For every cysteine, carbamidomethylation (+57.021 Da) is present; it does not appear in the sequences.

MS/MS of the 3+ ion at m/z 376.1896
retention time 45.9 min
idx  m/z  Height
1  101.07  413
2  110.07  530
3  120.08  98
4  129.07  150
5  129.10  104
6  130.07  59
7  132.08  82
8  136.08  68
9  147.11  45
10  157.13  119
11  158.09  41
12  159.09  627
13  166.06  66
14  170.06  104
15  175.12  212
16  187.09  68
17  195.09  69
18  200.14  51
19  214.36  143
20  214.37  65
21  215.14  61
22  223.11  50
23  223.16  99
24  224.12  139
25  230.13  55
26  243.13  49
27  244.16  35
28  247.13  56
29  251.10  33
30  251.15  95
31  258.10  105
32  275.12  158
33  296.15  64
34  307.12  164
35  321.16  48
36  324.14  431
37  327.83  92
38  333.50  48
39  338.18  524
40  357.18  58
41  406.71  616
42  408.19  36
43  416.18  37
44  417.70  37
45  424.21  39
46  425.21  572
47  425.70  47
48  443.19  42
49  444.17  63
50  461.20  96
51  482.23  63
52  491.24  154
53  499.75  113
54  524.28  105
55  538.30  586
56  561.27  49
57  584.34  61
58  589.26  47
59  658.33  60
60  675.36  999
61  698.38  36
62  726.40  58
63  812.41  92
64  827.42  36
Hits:
1. GAWHHISYR [confident]
Mods: none; Formula: C52H71N17O12; Explained intensity: 75%; Bonds covered: 8 of 8; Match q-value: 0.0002; Neutral mass: 1125.547 Da
Ion assignments:
ion	m/z
y5	675.36
immonium W	159.09
y6++	406.71
y4	538.30
y3	425.21
immonium H	110.07
y2	338.18
internal-WH	324.14
a2	101.07
y1	175.12
internal-HH	275.12
y7-NH3++	491.24
b2	129.07
y7++	499.75
internal-HI-CO	223.16
internal-WHH	461.20
internal-HI	251.15
y6	812.41
immonium Y	136.08
internal-WH-CO	296.15
y5-NH3	658.33
y8+++	357.18
internal-HH-CO	247.13
internal-SY-CO	223.11
a5	561.27
y7+++	333.50
y2-NH3	321.16
b5	589.26
y1-NH3	158.09
y3-NH3	408.19
internal-SY	251.10

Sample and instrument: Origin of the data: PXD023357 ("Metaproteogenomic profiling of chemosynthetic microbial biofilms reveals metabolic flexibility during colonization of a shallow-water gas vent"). The sample: organism: microbial mat metagenome (Epsilon- and Gammaproteobacteria); material: filamentous microbial biofilm; setting: shallow-water marine gas vent, about 3 m depth; extract: total protein, Laemmli buffer and urea, in-gel trypsin digest; method: label-free nanoLC-MS/MS, C18, Q Exactive HF, data-dependent acquisition. Digestion was done with trypsin.